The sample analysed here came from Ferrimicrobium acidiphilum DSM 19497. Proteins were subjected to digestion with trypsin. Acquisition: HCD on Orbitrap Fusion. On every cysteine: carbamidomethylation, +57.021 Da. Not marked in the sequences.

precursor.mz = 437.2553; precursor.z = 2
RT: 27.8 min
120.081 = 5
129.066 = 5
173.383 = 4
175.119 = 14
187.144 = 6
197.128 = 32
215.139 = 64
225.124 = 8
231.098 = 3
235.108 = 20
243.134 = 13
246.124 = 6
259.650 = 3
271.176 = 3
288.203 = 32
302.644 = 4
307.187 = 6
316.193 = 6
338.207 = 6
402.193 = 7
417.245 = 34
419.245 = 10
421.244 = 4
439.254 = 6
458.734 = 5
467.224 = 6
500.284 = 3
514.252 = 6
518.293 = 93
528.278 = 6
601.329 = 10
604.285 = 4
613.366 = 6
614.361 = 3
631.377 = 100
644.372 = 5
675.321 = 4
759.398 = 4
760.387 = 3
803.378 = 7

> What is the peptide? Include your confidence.
EILTEIR, probability 0.99

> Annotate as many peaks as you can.
175.119  y1
215.139  a2
225.124  b2-H2O
231.098  int(TE)
243.134  b2
259.650  y4^2
271.176  y2-NH3
288.203  y2
307.187  y5-H2O^2
316.193  y5^2
338.207  b3-H2O
417.245  y3
439.254  b4-H2O
500.284  y4-H2O
518.293  y4
613.366  y5-H2O
631.377  y5